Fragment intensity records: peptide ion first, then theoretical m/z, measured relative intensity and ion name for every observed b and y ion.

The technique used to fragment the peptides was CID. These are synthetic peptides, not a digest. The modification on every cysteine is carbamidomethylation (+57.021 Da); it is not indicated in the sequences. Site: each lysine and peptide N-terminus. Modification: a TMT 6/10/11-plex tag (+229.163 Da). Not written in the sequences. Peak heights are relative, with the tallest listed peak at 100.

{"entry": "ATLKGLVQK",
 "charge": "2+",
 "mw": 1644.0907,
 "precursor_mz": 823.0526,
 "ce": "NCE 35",
 "mz": [301.207,358.747,376.276,402.255,465.313,504.334,515.339,521.855,565.887,571.389,603.403,622.429,635.418,672.953,716.487,773.508,872.597,929.618,1042.703,1130.766,1141.771,1243.850,1269.829,1344.898],
 "abundance": [15,26,55,21,2,53,19,10,22,10,49,14,15,68,29,100,51,27,56,40,62,18,44,41],
 "assignment": ["b1","y4 2+","y1","b2","b5 2+","y2","b3","b6 2+","y6 2+","b7 2+","y3","y7 2+","b8 2+","y8 2+","y4","y5","b4","b5","b6","y6","b7","y7","b8","y8"]}

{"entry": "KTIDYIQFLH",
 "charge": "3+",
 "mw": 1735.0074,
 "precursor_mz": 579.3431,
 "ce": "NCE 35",
 "mz": [269.161,401.284,416.229,458.797,540.329,596.871,660.900,734.434,790.976,820.435,1192.734],
 "abundance": [3,2,2,21,14,9,80,100,74,4,2],
 "assignment": ["y2","b3 2+","y3","b4 2+","b5 2+","b6 2+","b7 2+","b8 2+","b9 2+","y6","b6"]}

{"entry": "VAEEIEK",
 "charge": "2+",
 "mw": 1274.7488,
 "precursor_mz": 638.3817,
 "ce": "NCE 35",
 "mz": [329.239,376.276,400.276,474.266,505.318,529.318,618.402,658.361,747.445,771.445,876.488,900.488,947.525],
 "abundance": [54,65,26,3,39,54,55,52,45,33,37,44,100],
 "assignment": ["b1","y1","b2","y6 2+","y2","b3","y3","b4","y4","b5","y5","b6","y6"]}

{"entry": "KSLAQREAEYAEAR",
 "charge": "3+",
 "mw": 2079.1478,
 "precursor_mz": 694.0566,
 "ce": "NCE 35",
 "mz": [246.156,394.276,429.794,493.824,571.874,587.428,609.299,636.395,671.914,674.460,736.435,738.342,747.371,787.544,809.379,817.967,853.486,858.581,918.007,938.421,953.525],
 "abundance": [14,2,1,2,4,2,8,5,7,13,18,1,2,1,7,8,18,1,100,3,9],
 "assignment": ["y2","b3 2+","b4 2+","b5 2+","b6 2+","b1","y5","b7 2+","b8 2+","b2","b9 2+","y6","y13 2+","b3","y7","b10 2+","b11 2+","b4","b12 2+","y8","b13 2+"]}

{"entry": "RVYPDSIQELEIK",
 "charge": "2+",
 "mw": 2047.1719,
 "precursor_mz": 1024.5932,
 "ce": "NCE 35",
 "mz": [376.276,386.271,485.340,489.360,594.832,618.402,648.403,659.354,715.896,731.486,745.456,780.417,836.959,860.529,947.515,988.588,1060.599,1101.672,1188.704,1303.731,1317.700,1400.783,1430.784,1559.827,1563.847,1662.915,1672.911],
 "abundance": [15,4,2,17,2,8,8,4,3,15,2,13,3,100,9,8,3,3,83,1,15,11,5,17,3,4,8],
 "assignment": ["y1","b1","b2","y2","b8 2+","y3","b3","b9 2+","b10 2+","y4","b4","b11 2+","b12 2+","y5","b6","y6","b7","y7","y8","y9","b9","y10","b10","b11","y11","y12","b12"]}

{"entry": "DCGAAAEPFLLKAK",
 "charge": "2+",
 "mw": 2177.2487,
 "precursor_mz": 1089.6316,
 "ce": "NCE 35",
 "mz": [345.197,376.276,447.313,505.228,562.249,633.286,637.934,702.455,704.323,737.974,773.492,775.361,804.571,809.011,837.521,866.479,901.997,904.403,917.655,1001.456,1030.739,1148.524,1177.807,1261.608,1274.860,1374.693,1403.903,1474.940,1545.977,1617.014,1674.035,1731.950,1802.988,1834.066],
 "abundance": [6,19,12,4,9,18,15,5,30,3,6,31,32,18,5,22,25,83,67,13,15,6,3,13,100,15,20,21,8,4,8,10,15,8],
 "assignment": ["b1","y1","y2","b2","b3","b4","y7 2+","y8 2+","b5","y9 2+","y10 2+","b6","y3","y11 2+","y12 2+","b12 2+","b13 2+","b7","y4","b8","y5","b9","y6","b10","y7","b11","y8","y9","y10","y11","y12","b12","b13","y13"]}

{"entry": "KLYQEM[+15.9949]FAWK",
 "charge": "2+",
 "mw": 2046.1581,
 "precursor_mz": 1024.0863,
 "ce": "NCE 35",
 "mz": [376.276,562.355,587.428,863.576,991.634,1120.677],
 "abundance": [2,2,2,2,100,2],
 "assignment": ["y1","y2","b1","b3","b4","b5"]}

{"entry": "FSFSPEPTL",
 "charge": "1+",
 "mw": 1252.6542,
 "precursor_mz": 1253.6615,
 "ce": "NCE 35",
 "mz": [377.239,464.271,556.298,611.339,643.330,698.371,795.424,877.430,924.466,1021.519,1122.567],
 "abundance": [5,9,5,23,2,66,2,2,100,3,21],
 "assignment": ["b1","b2","y5","b3","y6","b4","b5","y8","b6","b7","b8"]}

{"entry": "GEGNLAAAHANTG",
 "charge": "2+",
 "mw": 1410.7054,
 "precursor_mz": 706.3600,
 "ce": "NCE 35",
 "mz": [287.192,416.234,470.236,499.226,525.780,561.299,563.268,570.263,587.299,618.320,641.300,668.844,700.383,771.420,825.421,842.457,913.494,996.486,1050.553,1121.590],
 "abundance": [1,4,1,10,71,77,2,12,9,100,8,42,2,21,3,36,83,4,12,1],
 "assignment": ["b1","b2","y10 2+","y5","b9 2+","b10 2+","y12 2+","y6","b4","b11 2+","y7","b12 2+","b5","b6","y9","b7","b8","y11","b9","b10"]}

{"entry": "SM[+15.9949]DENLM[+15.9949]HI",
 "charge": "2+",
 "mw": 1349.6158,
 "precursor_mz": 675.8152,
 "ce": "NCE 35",
 "mz": [269.161,416.196,444.200,529.280,579.265,610.268,708.307,772.366,822.350,935.434,1082.470],
 "abundance": [22,11,6,17,33,100,11,17,6,17,44],
 "assignment": ["y2","y3","y7 2+","y4","b3","b8 2+","b4","y6","b5","b6","b7"]}

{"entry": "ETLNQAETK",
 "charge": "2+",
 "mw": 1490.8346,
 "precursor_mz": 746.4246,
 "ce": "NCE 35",
 "mz": [359.213,376.276,460.260,477.323,573.345,606.366,677.403,687.387,805.462,815.446,886.483,919.505,1015.526,1032.589,1116.573,1133.636],
 "abundance": [51,44,46,100,46,54,71,64,35,64,46,83,93,38,29,75],
 "assignment": ["b1","y1","b2","y2","b3","y3","y4","b4","y5","b5","b6","y6","b7","y7","b8","y8"]}

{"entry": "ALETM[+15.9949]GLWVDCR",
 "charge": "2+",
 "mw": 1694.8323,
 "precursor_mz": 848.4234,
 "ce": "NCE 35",
 "mz": [301.207,335.150,414.291,450.177,543.334,549.245,577.260,641.781,644.382,698.323,735.324,791.417,905.430,961.523,1052.465,1147.602,1153.513,1246.670,1282.555,1361.697,1395.640,1521.728],
 "abundance": [11,100,12,7,27,4,3,2,8,2,13,10,10,16,4,13,18,12,8,96,10,4],
 "assignment": ["b1","y2","b2","y3","b3","y4","y9 2+","y10 2+","b4","y11 2+","y5","b5","y7","b7","y8","b8","y9","b9","y10","b10","y11","b11"]}